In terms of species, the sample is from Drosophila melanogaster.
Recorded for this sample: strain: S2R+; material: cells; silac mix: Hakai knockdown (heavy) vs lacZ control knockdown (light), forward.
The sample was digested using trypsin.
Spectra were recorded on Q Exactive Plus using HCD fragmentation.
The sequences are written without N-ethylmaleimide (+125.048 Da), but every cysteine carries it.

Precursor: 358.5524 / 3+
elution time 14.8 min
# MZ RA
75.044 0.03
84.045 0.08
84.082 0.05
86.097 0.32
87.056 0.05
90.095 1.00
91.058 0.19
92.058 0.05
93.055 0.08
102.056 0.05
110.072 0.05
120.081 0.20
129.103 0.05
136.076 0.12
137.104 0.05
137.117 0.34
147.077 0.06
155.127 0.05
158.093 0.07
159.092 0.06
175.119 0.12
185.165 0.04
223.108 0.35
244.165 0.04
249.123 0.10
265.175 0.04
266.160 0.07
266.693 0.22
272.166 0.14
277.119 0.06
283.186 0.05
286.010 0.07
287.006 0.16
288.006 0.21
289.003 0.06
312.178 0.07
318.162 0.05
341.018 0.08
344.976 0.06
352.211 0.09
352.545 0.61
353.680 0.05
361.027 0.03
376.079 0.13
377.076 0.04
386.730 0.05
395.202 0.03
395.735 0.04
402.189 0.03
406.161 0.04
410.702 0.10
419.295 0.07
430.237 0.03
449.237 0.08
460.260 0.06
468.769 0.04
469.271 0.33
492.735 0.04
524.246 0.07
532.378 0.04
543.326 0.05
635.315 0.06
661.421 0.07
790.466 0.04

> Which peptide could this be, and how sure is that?
K(+8)FEELK(+8)QK(+8)
Chance of being right: 0.99

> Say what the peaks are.
y1 at 155.13, y2 at 283.19, y3 at 419.30, y4 at 532.38, y4++ at 266.69, y5 at 661.42, y6 at 790.47, y6++ at 395.74, y7++ at 469.27, b7++ at 460.26, y1-H2O at 137.12, y2-H2O at 265.18, y2-NH3 at 266.16, y6-H2O++ at 386.73, precursor-H2O+++ at 352.55, int FEE at 406.16, Imm-E-H2O at 84.05, Imm-L/I at 86.10, Imm-E at 102.06, Imm-F at 120.08

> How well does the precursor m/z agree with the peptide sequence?
Error in ppm: +1.0 (calculated m/z 358.5520).